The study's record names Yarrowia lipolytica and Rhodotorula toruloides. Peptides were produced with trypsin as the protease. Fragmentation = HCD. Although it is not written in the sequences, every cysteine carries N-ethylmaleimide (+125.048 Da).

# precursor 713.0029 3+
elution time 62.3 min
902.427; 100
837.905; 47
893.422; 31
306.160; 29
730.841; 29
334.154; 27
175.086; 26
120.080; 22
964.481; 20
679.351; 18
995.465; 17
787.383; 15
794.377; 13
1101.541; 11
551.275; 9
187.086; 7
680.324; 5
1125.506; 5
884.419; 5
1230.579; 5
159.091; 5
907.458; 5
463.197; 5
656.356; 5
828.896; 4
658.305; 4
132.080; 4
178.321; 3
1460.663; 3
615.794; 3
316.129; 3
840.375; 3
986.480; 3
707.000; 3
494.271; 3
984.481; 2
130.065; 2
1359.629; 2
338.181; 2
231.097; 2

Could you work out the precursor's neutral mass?
Subtract 1.00728 from the m/z and multiply the result by 3: 2135.987 Da.

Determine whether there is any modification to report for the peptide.
No, there is none to report.

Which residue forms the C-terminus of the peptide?
Arginine, symbol R.

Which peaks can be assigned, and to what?
y_2 +YR at 338.181 | y_4 +GV at 494.271 | y_6 +GQ at 679.351 | y_7 +D at 794.377 | y_8 +I at 907.458 | y_9 +G at 964.481 | y_10 +H at 1101.541 | y_10++ at 551.275 | y_11 +E at 1230.579 | y_11++ at 615.794 | y_12 +E at 1359.629 | y_13 +T at 1460.663 | y_13++ at 730.841 | y_14++ +I at 787.383 | y_15++ +T at 837.905 | y_16++ +E at 902.427 | y_17++ +W at 995.465 | b_2 +FW at 334.154 | b_3 +E at 463.197 | y_15-H2O++ at 828.896 | y_16-H2O++ at 893.422 | a_2 at 306.160 | precursor-H2O+++ at 707.000 | internal ET at 231.097 | internal WE at 316.129 | Imm-F at 120.080 | Imm-W at 159.091

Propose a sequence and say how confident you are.
FWETITEEHGIDGQGVYR
Posterior probability: 0.99

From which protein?
Tubulin beta chain (AAT19DRAFT_12261, A0A2T0AFR5, Rhodotorula toruloides), residues 20 to 37 (other genes whose proteins hold it: 3).